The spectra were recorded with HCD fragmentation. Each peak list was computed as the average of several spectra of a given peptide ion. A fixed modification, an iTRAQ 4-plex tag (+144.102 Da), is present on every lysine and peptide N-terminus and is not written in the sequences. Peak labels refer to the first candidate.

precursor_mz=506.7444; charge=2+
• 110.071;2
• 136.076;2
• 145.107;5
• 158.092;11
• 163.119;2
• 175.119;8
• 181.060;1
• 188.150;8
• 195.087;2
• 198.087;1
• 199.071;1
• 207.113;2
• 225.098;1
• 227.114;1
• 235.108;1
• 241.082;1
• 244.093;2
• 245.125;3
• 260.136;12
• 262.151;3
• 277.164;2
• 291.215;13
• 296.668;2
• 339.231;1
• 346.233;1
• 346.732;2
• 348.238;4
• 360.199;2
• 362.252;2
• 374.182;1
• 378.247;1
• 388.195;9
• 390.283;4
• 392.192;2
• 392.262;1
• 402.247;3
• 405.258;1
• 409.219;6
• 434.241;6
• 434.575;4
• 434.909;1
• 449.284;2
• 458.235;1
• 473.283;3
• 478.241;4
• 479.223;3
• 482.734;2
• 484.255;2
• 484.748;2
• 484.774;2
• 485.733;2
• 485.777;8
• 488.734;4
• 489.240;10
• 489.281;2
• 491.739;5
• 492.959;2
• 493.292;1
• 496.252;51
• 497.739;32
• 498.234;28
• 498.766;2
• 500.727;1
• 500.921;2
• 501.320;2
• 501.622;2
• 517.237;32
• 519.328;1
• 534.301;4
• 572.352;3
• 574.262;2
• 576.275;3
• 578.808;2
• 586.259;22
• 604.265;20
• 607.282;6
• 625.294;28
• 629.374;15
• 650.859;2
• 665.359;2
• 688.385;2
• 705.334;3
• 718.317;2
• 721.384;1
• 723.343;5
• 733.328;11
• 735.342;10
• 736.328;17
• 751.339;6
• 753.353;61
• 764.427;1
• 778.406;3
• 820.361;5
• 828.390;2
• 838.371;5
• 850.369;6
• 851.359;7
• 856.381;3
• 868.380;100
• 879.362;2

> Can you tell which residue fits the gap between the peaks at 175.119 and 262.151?
The step is 87.032; serine (S) has residue mass 87.032 and matches it.

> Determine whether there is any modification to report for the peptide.
No.

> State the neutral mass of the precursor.
1011.474 Da = 2 × (m/z − 1.00728).

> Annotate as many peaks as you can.
175.119,y1
262.151,y2
409.219,y3
496.252,y4
625.294,y5
753.353,y6
260.136,b1
388.195,b2
517.237,b3
604.265,b4
751.339,b5
838.371,b6
158.092,y1-17
245.125,y2-17
392.192,y3-17
478.241,y4-18
479.223,y4-17
607.282,y5-18
735.342,y6-18
736.328,y6-17
586.259,b4-18
733.328,b5-18
820.361,b6-18
360.199,a2
489.240,a3
576.275,a4
723.343,a5
497.739,precursor-18^2
498.234,precursor-17^2
207.113,SF-28 internal
235.108,SF internal
145.107,intact tag

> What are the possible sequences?
DQESFSR
Estimated confidence: 0.99

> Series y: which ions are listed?
y1, y2, y3, y4, y5 and y6.

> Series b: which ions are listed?
b1, b2, b3, b4, b5 and b6.

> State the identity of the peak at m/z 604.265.
Ion b4 is the peak at m/z 604.265: the first 4 residues (DQES), charge 1+.